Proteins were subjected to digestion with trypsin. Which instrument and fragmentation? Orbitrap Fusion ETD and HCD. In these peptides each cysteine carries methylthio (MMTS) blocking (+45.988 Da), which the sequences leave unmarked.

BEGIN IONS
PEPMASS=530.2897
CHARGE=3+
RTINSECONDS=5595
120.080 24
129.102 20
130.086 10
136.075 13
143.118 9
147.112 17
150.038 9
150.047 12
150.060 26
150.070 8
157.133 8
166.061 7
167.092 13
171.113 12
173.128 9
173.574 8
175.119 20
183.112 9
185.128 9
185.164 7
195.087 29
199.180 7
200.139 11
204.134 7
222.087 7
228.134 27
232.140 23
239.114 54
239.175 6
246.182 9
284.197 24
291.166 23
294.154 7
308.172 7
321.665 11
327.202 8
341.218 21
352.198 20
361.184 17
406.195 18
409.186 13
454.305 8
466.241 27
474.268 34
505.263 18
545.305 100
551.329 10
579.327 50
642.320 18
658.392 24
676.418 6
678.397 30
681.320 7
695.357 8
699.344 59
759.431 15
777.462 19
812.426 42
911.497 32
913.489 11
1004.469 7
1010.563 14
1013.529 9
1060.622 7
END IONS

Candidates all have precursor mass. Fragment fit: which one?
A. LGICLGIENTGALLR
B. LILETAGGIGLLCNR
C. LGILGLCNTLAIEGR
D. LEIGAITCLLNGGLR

Candidate C: LGILGLCNTLAIEGR.

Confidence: 0.99
Ions assigned: 143.118 = a2; 171.113 = b2; 175.119 = y1; 232.140 = y2; 284.197 = b3; 341.218 = internal-GILG; 361.184 = y3; 454.305 = b5; 474.268 = y4; 545.305 = y5; 658.392 = y6; 759.431 = y7; 812.426 = b8-H2O; 1004.469 = y9-H2O